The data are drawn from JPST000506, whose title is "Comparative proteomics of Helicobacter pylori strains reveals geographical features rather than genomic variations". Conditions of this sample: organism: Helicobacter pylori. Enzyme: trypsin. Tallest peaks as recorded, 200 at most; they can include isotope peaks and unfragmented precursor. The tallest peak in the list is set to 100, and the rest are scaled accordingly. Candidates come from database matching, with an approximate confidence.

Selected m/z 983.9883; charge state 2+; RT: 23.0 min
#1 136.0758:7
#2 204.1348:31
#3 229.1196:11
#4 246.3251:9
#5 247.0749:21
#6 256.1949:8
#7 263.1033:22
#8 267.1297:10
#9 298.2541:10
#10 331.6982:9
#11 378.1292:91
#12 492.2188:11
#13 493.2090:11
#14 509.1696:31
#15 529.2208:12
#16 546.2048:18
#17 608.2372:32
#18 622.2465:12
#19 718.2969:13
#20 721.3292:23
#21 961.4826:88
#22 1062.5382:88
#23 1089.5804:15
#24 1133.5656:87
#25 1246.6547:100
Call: not identified